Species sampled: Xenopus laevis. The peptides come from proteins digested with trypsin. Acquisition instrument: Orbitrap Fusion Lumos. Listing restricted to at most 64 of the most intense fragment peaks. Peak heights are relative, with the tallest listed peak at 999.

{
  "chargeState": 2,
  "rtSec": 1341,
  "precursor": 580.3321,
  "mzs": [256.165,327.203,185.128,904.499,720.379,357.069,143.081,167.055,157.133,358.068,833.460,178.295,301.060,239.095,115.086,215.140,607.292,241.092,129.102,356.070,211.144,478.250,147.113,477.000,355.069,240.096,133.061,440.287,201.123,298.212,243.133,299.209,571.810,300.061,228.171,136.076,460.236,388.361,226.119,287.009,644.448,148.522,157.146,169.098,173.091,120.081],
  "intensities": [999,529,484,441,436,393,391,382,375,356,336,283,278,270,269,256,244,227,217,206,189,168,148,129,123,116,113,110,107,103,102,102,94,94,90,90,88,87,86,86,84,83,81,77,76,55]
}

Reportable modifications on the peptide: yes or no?
No, nothing to report.

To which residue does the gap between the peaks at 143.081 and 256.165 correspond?
Observed difference: 113.084. Matching residue: leucine or isoleucine (L/I). Residue mass: 113.084.

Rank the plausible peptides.
  AAIAILEETTK (confidence 0.99)

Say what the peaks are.
115.086  a2
129.102  y1-18
143.081  b2
147.113  y1
157.133  int. AI-28
185.128  int. AI
215.140  int. LE-28
228.171  a3
243.133  int. LE
256.165  b3
298.212  int. IAI
299.209  a4
327.203  b4
440.287  b5
460.236  y4-18
478.250  y4
607.292  y5
720.379  y6
833.460  y7
904.499  y8

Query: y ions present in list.
y1, y4, y5, y6, y7 and y8.

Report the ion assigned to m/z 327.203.
Peak at m/z 327.203, assigned b4: the first 4 residues (AAIA), charge 1+.

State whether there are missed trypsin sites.
The peptide contains none.